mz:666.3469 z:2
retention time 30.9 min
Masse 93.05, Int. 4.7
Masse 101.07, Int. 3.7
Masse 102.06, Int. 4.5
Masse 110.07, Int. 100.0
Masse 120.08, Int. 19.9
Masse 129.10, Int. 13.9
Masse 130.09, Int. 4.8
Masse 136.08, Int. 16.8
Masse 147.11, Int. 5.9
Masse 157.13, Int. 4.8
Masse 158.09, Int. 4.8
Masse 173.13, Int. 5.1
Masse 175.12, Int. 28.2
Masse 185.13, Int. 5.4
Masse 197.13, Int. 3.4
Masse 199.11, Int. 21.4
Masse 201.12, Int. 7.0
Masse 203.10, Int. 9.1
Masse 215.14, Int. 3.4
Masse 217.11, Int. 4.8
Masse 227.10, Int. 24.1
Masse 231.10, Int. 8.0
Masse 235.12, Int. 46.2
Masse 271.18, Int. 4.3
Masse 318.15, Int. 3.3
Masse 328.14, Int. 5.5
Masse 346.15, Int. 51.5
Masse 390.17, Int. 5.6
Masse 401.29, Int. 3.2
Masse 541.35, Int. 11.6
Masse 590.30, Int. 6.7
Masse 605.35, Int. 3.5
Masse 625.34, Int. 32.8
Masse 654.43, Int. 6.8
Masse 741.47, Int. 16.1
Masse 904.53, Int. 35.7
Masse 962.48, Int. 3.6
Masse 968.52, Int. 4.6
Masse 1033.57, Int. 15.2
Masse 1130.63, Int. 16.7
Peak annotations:
  102.06 immonium E
  110.07 immonium H
  136.08 immonium Y
  158.09 y1-NH3
  173.13 internal-SI-CO
  175.12 y1
  199.11 internal-PE-CO
  201.12 internal-SI
  217.11 b2-H2O
  227.10 internal-PE
  235.12 b2
  271.18 y2-NH3
  346.15 b3-H2O
  390.17 internal-PEY
  401.29 y3
  541.35 y5-CH4SO
  605.35 y5
  654.43 y6-CH4SO
  741.47 y7-CH4SO
  904.53 y8-CH4SO
  968.52 y8
  1033.57 y9-CH4SO
  1130.63 y10-CH4SO
Suggested sequence: HPEYSIGM(ox)LLR (high)
Modified residues: oxidation on M8 | Error: +6.7 ppm | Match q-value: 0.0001

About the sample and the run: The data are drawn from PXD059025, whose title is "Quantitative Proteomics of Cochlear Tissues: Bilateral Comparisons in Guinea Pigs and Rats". Organisms in this study: Rattus norvegicus and Cavia porcellus. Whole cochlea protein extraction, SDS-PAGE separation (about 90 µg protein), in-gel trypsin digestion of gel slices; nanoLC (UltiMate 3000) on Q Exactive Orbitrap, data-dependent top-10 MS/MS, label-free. Experimental condition: run type: fraction series; material: cochlea (whole tissue); health: healthy; extract: SDS-PAGE in-gel trypsin digest; fraction: gel slice 4. Peptides were produced with trypsin as the protease. Fragment spectra were generated by HCD and measured on Q Exactive.